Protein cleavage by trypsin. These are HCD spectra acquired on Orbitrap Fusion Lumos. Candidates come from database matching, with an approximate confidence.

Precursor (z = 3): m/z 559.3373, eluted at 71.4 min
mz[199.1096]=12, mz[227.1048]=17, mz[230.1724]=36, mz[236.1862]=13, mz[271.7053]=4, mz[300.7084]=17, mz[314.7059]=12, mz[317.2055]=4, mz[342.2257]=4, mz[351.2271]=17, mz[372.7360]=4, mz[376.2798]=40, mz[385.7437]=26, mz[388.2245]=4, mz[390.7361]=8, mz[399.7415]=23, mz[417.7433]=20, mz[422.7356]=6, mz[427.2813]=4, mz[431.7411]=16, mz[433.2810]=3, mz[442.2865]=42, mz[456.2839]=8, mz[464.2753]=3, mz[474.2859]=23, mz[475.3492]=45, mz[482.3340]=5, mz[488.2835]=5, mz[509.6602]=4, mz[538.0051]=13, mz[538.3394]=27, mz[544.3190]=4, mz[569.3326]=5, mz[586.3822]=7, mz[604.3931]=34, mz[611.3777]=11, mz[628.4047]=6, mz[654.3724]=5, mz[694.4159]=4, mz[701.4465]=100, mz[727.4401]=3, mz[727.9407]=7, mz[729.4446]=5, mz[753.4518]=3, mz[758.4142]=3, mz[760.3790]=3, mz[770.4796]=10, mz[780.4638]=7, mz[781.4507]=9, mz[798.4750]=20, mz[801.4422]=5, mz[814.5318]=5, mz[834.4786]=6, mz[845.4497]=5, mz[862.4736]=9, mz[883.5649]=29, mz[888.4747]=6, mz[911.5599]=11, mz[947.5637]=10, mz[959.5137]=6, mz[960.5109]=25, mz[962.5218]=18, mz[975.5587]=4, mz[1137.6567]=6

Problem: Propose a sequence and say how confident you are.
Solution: (+229.16)-RIEM(+15.99)SIPEVK(+229.16)
Match confidence: confident

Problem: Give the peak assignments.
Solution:
ion	m/z
cleaved tag	230.1724
b3(2+)	314.7059
y4-18(2+)	342.2257
y4(2+)	351.2271
y1	376.2798
b4(2+)	388.2245
b5-18(2+)	422.7356
b5(2+)	431.7411
y2	475.3492
b2-17	482.3340
b6(2+)	488.2835
precursor-64(3+)	538.0051
y3-18	586.3822
y3	604.3931
b3-17	611.3777
b3	628.4047
y4	701.4465
b4-17	758.4142
b5-64	798.4750
y5	814.5318
a5	834.4786
b5-17	845.4497
b5	862.4736
b6-64	911.5599
a6	947.5637
b6	975.5587
b8-64	1137.6567

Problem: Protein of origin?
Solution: CheC, inhibitor of MCP methylation (Dhaf_4130, B8FTP7), residues 33 to 42.

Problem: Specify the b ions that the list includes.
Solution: b3, b4, b5 and b6.